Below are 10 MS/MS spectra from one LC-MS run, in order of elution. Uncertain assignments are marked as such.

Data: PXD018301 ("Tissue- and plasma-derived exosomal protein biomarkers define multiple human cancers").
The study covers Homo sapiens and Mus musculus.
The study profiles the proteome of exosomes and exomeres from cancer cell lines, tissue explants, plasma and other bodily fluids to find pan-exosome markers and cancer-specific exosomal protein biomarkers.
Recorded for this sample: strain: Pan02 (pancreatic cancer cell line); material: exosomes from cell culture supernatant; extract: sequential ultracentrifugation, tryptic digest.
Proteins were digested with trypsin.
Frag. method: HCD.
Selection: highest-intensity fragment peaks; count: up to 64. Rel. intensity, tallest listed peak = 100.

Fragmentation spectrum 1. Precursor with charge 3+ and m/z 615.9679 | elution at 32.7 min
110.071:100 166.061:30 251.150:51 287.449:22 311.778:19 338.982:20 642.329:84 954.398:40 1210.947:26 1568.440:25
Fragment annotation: 642.329 = y5, 251.150 = b2 +LH, 110.071 = Imm-H
Possible identities:
#1 LHGAWTRHEDPQQNR at M+1 (confidence 0.60)

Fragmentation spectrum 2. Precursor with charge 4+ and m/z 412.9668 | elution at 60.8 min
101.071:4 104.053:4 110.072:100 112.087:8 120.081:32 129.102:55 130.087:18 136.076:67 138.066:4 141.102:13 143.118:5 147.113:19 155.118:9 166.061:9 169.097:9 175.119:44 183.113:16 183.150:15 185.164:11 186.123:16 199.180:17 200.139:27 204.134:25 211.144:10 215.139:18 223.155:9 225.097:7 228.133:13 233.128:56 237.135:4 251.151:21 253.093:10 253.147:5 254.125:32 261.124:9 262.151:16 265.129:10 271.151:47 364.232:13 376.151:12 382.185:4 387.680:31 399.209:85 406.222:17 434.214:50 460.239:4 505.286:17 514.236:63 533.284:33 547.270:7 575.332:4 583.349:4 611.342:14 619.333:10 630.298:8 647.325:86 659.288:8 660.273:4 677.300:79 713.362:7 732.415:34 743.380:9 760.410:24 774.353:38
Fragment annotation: 175.119 = y1 +R, 262.151 = y2 +S, 399.209 = y3 +H, 514.236 = y4 +D, 677.300 = y5 +Y, 774.353 = y6 +P, 387.680 = y6²⁺, 271.151 = b2 +NR, 434.214 = b3 +Y, 533.284 = b4 +V, 647.325 = b5 +N, 760.410 = b6 +I, 382.185 = y3-NH3, 659.288 = y5-H2O, 660.273 = y5-NH3, 254.125 = b2-NH3, 630.298 = b5-NH3, 743.380 = b6-NH3, 406.222 = a3, 505.286 = a4, 619.333 = a5, 732.415 = a6, 183.150 = internal-LP-CO, 200.139 = internal-NI-CO, 211.144 = internal-LP, 225.097 = internal-HS, 228.133 = internal-NI, 233.128 = internal-PY-CO, 253.093 = internal-DH, 261.124 = internal-PY, 376.151 = internal-PYD, 110.072 = Imm-H, 112.087 = Imm-R-NH3, 136.076 = Imm-Y
Possible identities:
#1 NRYVNILPYDHSR at M+2 (confidence 0.99)
Explained intensity: 74%
Cleavages seen: 11 of 12

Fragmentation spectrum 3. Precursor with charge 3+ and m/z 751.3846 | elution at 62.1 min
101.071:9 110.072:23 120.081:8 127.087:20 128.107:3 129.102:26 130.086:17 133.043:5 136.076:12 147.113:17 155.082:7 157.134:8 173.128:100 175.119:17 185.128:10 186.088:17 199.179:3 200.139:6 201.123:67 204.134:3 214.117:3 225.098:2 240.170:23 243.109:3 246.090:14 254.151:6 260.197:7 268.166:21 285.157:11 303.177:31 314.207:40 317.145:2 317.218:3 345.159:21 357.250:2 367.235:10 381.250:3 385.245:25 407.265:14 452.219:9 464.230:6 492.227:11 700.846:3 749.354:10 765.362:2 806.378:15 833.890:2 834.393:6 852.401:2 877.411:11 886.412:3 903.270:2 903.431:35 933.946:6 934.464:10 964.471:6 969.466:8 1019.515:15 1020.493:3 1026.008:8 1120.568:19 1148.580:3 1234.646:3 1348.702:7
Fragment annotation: 175.119 = y1 +R, 303.177 = y2 +Q, 749.354 = y6, 806.378 = y7 +G, 903.431 = y8 +P, 452.219 = y8²⁺, 700.846 = y12²⁺, 765.362 = y13²⁺ +E, 833.890 = y14²⁺ +H, 877.411 = y15²⁺ +S, 933.946 = y16²⁺ +L, 969.466 = y17²⁺ +A, 1026.008 = y18²⁺ +L, 201.123 = b2 +SI, 314.207 = b3 +L, 385.245 = b4 +A, 1348.702 = b12, 886.412 = y8-NH3, 367.235 = b4-H2O, 173.128 = a2, 357.250 = a4, 127.087 = internal-PG-CO, 155.082 = internal-PG, 157.134 = internal-LA-CO, 185.128 = internal-LA, 225.098 = internal-SH, 101.071 = Imm-Q, 110.072 = Imm-H, 120.081 = Imm-F, 136.076 = Imm-Y, 834.393 = y14²⁺ 13C
Possible identities:
#1 SILALSHEGRFHPGPGYEQR at M+1 (confidence 0.99)
Explained intensity: 62%
Cleavages seen: 12 of 19

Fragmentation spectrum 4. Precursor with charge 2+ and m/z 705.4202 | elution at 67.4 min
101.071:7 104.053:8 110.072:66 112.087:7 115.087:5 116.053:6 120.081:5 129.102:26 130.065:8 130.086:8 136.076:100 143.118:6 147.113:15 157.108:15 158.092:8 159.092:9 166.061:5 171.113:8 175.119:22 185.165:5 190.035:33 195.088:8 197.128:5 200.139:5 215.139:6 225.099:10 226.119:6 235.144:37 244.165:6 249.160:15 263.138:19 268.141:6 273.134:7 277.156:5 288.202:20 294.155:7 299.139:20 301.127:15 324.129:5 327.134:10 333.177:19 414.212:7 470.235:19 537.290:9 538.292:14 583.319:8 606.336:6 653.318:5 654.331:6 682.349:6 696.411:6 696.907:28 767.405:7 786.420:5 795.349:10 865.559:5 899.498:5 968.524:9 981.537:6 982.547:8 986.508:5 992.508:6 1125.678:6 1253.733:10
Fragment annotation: 175.119 = y1 +R, 786.420 = y8, 899.498 = y9 +L, 1125.678 = y11 +LL, 1253.733 = y12 +Q, 865.559 = b8, 157.108 = y1-H2O, 158.092 = y1-NH3, 268.141 = b2-NH3, 696.411 = prec-H2O²⁺, 696.907 = prec-NH3²⁺, 101.071 = Imm-Q, 112.087 = Imm-R-NH3
Possible identities:
#1 RQLLLAGLQNAGR (confidence 0.90)
Precursor mass error: -0.3 ppm
Explained intensity: 16%
Cleavages seen: 6 of 12

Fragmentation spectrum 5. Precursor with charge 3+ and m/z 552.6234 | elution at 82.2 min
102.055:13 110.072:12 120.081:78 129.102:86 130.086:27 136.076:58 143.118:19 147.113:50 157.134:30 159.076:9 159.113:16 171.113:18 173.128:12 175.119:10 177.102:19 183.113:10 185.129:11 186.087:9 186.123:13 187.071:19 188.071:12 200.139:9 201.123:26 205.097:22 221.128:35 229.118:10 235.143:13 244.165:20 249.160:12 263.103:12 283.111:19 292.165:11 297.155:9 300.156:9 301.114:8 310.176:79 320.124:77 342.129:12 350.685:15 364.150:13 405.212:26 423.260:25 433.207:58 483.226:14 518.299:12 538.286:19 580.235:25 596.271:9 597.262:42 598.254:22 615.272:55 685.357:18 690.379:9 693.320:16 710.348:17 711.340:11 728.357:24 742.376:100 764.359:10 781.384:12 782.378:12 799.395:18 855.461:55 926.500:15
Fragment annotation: 147.113 = y1 +K, 310.176 = y2 +Y, 423.260 = y3 +I, 538.286 = y4 +D, 685.357 = y5 +F, 742.376 = y6 +G, 855.461 = y7 +I, 926.500 = y8 +A, 187.071 = b2 +EG, 615.272 = b6, 728.357 = b7 +L, 799.395 = b8 +A, 129.102 = y1-H2O, 130.086 = y1-NH3, 292.165 = y2-H2O, 297.155 = b3-H2O, 597.262 = b6-H2O, 710.348 = b7-H2O, 781.384 = b8-H2O, 102.055 = a1, 159.076 = a2, 143.118 = internal-IG-CO, 157.134 = internal-LA-CO, 171.113 = internal-IG, 177.102 = internal-GF-CO, 185.129 = internal-LA, 186.123 = internal-GK, 201.123 = internal-DI-CO, 205.097 = internal-GF, 229.118 = internal-DI, 263.103 = internal-FD, 301.114 = internal-GEN, 320.124 = internal-GFD, 433.207 = internal-IGFD, 120.081 = Imm-F, 136.076 = Imm-Y
Possible identities:
#1 EGKGENLAIGFDIYK at M+2 (confidence 0.99)
Explained intensity: 74%
Cleavages seen: 10 of 14

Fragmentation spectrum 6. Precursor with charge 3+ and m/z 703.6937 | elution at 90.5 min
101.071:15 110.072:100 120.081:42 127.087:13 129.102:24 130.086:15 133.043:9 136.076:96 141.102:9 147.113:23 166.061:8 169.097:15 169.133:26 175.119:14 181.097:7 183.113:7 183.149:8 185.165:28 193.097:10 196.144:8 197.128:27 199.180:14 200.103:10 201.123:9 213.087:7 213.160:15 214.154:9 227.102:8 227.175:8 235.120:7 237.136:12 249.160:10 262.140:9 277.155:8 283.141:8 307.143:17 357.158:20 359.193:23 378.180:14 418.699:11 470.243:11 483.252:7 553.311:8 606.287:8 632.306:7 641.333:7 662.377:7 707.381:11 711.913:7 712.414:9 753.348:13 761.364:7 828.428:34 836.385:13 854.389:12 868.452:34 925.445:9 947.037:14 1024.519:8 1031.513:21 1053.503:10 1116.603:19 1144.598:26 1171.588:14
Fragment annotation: 147.113 = y1 +K, 262.140 = y2 +D, 359.193 = y3 +P, 632.306 = y5 +C(+57.02)L, 828.428 = y7 +PV, 483.252 = y8²⁺ +H, 553.311 = b4, 277.155 = b4²⁺, 868.452 = b7 +LSD, 1031.513 = b8 +Y, 1144.598 = b9 +I, 641.333 = b10²⁺ +H, 129.102 = y1-H2O, 130.086 = y1-NH3, 1116.603 = a9, 169.133 = internal-PV-CO, 183.113 = internal-LS-H2O, 197.128 = internal-PV, 201.123 = internal-LS, 213.087 = internal-PD, 235.120 = internal-HP, 357.158 = internal-PVC(+57.02), 470.243 = internal-PVC(+57.02)L, 110.072 = Imm-H, 133.043 = Imm-C(cam), 136.076 = Imm-Y
Possible identities:
#1 (+57.02)-RPIELSDYIHPVC(+57.02)LPDK (confidence 0.40)
#2 RPIE(+57.02)LSDYIHPVC(+57.02)LPDK (confidence 0.25)
Positional isomers that this scan does not fully resolve.

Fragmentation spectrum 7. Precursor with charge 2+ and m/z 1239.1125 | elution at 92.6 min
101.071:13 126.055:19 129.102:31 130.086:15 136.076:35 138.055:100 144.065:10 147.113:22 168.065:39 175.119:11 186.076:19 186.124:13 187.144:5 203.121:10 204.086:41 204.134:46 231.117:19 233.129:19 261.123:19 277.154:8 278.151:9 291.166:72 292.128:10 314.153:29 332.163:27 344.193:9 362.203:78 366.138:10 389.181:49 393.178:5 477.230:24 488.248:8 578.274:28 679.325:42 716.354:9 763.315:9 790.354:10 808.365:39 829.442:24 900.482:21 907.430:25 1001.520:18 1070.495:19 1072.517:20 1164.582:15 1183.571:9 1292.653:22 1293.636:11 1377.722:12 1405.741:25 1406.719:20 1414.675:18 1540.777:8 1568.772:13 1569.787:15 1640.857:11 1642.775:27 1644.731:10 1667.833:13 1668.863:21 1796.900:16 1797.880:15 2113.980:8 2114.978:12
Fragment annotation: 147.113 = y1 +K, 204.134 = y2 +G, 291.166 = y3 +S, 362.203 = y4 +A, 477.230 = y5 +D, 578.274 = y6 +T, 679.325 = y7 +T, 808.365 = y8 +E, 907.430 = y9 +V, 1070.495 = y10 +Y, 1183.571 = y11 +L, 716.354 = b6, 829.442 = b7 +I, 900.482 = b8 +A, 1001.520 = b9 +T, 1164.582 = b10 +Y, 1292.653 = b11 +Q, 1405.741 = b12 +L, 1568.772 = b13 +Y, 1667.833 = b14 +V, 1796.900 = b15 +E, 129.102 = y1-H2O, 130.086 = y1-NH3, 186.124 = y2-H2O, 344.193 = y4-H2O, 790.354 = y8-H2O, 1293.636 = y12-H2O, 187.144 = a2, 277.154 = internal-LY, 292.128 = internal-YQ, 393.178 = internal-TYQ, 101.071 = Imm-Q, 136.076 = Imm-Y, 1569.787 = b13 13C
Possible identities:
#1 TLDRETIATYQLYVETTDASGK at M+2 (confidence 0.85)
#2 TLDRETIATYQ(+0.98)LYVETTDASGK at M+1 (confidence 0.15)
Either deamidation, or the instrument picked a heavier isotope.
Explained intensity: 55%
Cleavages seen: 16 of 21

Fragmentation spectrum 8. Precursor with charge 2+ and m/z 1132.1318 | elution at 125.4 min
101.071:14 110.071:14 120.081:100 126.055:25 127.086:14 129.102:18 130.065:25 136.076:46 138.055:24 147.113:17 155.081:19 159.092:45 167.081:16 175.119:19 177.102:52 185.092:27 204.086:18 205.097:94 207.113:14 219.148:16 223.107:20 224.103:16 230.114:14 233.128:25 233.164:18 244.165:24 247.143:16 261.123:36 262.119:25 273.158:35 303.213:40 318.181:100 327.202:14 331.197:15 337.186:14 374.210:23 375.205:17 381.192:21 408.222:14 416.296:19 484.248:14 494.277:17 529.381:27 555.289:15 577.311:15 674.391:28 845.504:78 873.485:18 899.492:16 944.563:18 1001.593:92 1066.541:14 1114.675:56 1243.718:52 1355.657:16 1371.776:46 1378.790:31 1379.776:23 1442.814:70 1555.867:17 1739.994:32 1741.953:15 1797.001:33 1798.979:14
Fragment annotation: 147.113 = y1 +K, 303.213 = y2 +R, 416.296 = y3 +I, 529.381 = y4 +L, 845.504 = y7 +GC(+57.02)V, 944.563 = y8 +V, 1001.593 = y9 +G, 1114.675 = y10 +L, 1243.718 = y11 +E, 1371.776 = y12 +Q, 1442.814 = y13 +A, 1739.994 = y16 +PSL, 1797.001 = y17 +G, 205.097 = b2 +GF, 318.181 = b3 +L, 129.102 = y1-H2O, 177.102 = a2, 127.086 = internal-GP-CO, 155.081 = internal-GP, 167.081 = internal-PS-H2O, 185.092 = internal-PS, 327.202 = internal-LGVG, 101.071 = Imm-Q, 120.081 = Imm-F
Possible identities:
#1 GFLFGPSLAQELGVGC(+57.02)VLIRK at M+2 (confidence 0.99)
Explained intensity: 56%
Cleavages seen: 15 of 20

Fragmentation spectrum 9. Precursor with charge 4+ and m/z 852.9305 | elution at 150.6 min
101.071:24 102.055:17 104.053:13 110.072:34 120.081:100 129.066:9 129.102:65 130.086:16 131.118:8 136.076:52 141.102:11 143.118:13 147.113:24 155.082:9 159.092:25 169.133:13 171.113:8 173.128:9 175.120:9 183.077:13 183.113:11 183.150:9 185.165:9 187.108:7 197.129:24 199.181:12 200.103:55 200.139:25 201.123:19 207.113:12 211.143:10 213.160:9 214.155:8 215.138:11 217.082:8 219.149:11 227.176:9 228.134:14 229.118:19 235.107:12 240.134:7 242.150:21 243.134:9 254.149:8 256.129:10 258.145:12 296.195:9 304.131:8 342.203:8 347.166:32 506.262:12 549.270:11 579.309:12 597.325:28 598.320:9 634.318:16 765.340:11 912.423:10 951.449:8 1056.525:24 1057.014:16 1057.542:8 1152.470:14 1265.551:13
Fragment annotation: 147.113 = y1 +K, 549.270 = y5, 765.340 = y7 +SE, 1152.470 = y10 +EEE, 1265.551 = y11 +I, 912.423 = y16²⁺, 235.107 = b2 +FS, 506.262 = b5 +SAL, 634.318 = b6 +Q, 129.102 = y1-H2O, 130.086 = y1-NH3, 258.145 = y2-H2O, 304.131 = b3-H2O, 207.113 = a2, 256.129 = internal-PGT, 342.203 = internal-LLD, 597.325 = internal-PGTLLD, 101.071 = Imm-Q, 102.055 = Imm-E, 104.053 = Imm-M, 120.081 = Imm-F
Possible identities:
#1 FSSALQPGTLLDLLQIEGMKIEEESEAMAEK at M+1 (confidence 0.90)
Explained intensity: 40%
Cleavages seen: 9 of 30

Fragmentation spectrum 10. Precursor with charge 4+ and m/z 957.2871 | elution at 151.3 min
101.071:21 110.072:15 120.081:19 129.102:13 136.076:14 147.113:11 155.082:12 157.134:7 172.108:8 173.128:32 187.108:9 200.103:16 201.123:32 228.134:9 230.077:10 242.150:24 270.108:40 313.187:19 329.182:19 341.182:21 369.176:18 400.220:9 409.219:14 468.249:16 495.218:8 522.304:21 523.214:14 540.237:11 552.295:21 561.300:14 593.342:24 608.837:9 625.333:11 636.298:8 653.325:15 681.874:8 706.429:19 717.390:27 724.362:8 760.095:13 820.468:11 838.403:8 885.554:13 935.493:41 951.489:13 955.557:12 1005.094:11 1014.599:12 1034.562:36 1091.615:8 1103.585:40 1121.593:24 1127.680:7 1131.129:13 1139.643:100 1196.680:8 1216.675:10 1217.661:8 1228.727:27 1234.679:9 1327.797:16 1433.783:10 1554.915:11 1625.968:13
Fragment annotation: 147.113 = y1 +K, 885.554 = y7, 1014.599 = y8 +E, 1127.680 = y9 +L, 1228.727 = y10 +T, 1327.797 = y11 +V, 1554.915 = y13 +NL, 1625.968 = y14 +A, 955.557 = y17²⁺ +GNL, 1005.094 = y18²⁺ +V, 1139.643 = y21²⁺ +PGD, 760.095 = y21³⁺, 201.123 = b2 +SL, 409.219 = b4 +AH, 522.304 = b5 +L, 593.342 = b6 +A, 706.429 = b7 +L, 820.468 = b8 +N, 935.493 = b9 +D, 468.249 = b9²⁺, 1034.562 = b10 +V, 1121.593 = b11 +S, 561.300 = b11²⁺, 1234.679 = b12 +L, 681.874 = b13²⁺ +Q, 1433.783 = b14 +A, 717.390 = b14²⁺, 129.102 = y1-H2O, 1131.129 = y21-NH3²⁺, 1103.585 = b11-H2O, 552.295 = b11-H2O²⁺, 1216.675 = b12-H2O, 1217.661 = b12-NH3, 608.837 = b12-H2O²⁺, 173.128 = a2, 155.082 = internal-PG, 172.108 = internal-QA-CO, 187.108 = internal-VS, 200.103 = internal-QA, 228.134 = internal-LN, 230.077 = internal-ND, 242.150 = internal-LQ, 270.108 = internal-PGD, 313.187 = internal-LQA, 329.182 = internal-SLQ, 369.176 = internal-PGDV, 400.220 = internal-SLQA, 540.237 = internal-PGDVGN, 101.071 = Imm-Q, 110.072 = Imm-H
Possible identities:
#1 SLAHLALNDVSLQALPGDVGNLANLVTLELRENLLK at M+2 (confidence 0.99)
Explained intensity: 85%
Cleavages seen: 23 of 35